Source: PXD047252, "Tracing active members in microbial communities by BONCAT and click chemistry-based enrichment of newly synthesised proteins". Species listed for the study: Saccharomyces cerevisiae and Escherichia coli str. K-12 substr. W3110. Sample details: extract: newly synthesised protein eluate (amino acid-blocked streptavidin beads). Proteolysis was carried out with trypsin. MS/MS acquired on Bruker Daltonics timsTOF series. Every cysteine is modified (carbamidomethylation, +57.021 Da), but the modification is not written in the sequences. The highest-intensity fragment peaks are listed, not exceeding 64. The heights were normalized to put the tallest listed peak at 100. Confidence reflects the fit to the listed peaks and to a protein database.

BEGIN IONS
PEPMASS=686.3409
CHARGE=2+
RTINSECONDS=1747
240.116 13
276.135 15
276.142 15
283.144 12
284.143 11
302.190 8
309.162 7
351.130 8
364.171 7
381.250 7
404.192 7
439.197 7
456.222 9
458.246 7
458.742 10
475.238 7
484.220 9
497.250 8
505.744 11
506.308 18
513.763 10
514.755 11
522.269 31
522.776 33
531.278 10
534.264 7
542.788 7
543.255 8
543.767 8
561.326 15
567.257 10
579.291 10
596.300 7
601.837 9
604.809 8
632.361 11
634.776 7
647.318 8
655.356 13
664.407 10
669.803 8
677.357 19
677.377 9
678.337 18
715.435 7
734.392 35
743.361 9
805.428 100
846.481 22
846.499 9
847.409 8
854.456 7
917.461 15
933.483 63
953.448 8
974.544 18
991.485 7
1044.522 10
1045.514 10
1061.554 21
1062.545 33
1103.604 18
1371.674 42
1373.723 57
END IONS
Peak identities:
- 506.31: y4
- 677.38: y6
- 734.39: y7
- 805.43: y8
- 933.48: y9
- 1061.55: y10
- 531.28: y10^2
- 604.81: y11^2
- 439.20: b3
- 567.26: b4
- 458.74: y9-17^2
- 1044.52: y10-17
- 596.30: y11-17^2
- 283.14: a2
- 1371.67: p
- 404.19: internal FQQ
Peptide: YFQQAGNGIFAR (high)
Modified residues: none | Chemical formula: C63H90N18O17 | Matched intensity: 38% | Source protein: Aspartate carbamoyltransferase catalytic subunit (pyrB, P0A788) | Termini: one end was not made by the enzyme